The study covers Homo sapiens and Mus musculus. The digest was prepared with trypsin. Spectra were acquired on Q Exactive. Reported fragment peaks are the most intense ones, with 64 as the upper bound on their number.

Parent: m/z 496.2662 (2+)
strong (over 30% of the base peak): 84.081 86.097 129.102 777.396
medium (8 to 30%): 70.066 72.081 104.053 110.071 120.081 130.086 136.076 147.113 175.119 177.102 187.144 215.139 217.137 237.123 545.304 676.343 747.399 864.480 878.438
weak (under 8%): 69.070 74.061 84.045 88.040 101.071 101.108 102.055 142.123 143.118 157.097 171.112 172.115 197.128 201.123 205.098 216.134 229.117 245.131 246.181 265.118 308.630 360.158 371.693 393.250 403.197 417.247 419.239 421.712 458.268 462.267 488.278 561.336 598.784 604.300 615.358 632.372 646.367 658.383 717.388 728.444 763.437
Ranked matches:
1. ITTMQLER, fairly high
Modified residues: none
Error: +1.0 ppm
Bonds covered: 6 of 7
Neutral mass: 990.518 Da
Fragment ions: 74.061 imm T | 84.045 imm E-H2O | 86.097 imm L/I | 101.071 imm Q | 102.055 imm E | 104.053 imm M | 175.119 y1+ | 187.144 a2+ | 197.128 b2-H2O+ | 215.139 b2+ | 417.247 y3+ | 545.304 y4+ | 676.343 y5+ | 777.396 y6+ | 878.438 y7+
Likely interfering peptide: MIDAVVTSR (2+, m/z 496.27): 245.131 b2+ | 360.158 b3+ | 462.267 y4+ | 561.336 y5+ | 632.372 y6+ | 747.399 y7+